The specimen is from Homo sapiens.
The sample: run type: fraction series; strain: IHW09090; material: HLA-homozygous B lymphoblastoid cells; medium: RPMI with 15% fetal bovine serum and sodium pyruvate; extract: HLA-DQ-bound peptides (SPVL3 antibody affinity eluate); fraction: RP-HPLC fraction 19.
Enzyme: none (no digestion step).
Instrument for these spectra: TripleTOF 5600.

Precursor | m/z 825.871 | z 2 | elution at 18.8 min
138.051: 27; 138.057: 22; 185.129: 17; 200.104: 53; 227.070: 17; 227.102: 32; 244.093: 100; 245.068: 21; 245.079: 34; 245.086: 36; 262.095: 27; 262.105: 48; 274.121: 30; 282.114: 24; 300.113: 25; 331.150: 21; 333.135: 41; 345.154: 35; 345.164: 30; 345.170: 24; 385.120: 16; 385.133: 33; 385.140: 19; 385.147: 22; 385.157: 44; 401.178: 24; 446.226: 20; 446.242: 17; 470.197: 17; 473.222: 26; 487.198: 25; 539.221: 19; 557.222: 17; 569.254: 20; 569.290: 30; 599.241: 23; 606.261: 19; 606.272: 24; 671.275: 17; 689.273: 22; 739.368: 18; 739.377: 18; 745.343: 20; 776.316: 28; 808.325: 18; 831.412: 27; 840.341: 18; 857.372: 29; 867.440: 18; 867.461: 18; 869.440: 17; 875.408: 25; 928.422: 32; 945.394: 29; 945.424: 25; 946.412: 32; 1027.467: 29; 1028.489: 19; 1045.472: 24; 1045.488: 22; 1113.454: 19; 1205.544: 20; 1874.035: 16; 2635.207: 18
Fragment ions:
* 262.11 = y2
* 333.14 = y3
* 446.23 = y4
* 606.26 = y6
* 689.27 = b7
* 776.32 = b8
* 946.41 = b10
* 1045.47 = b11
* 244.09 = y2-H2O
* 245.08 = y2-NH3
* 945.42 = y10-NH3
* 282.11 = b3-NH3
* 671.28 = b7-H2O
* 857.37 = b9-H2O
* 1027.47 = b11-H2O
* 274.12 = internal GCL
Likeliest peptide: NSPSDTSSVAVGCLAQD
How sure: very likely
Other contenders: n/a
Mods: none
Formula: C65H107N19O29S
Calculated monoisotopic mass: 1649.7203 Da
Backbone bonds with an ion: 7 of 16
Protein match: Immunoglobulin heavy constant mu (IGHM, P01871)
Location: 16-32
Observed mass: 1649.727 Da
Order taken from the database: N1-S7, V9-A10, G12-C13, Q16-D17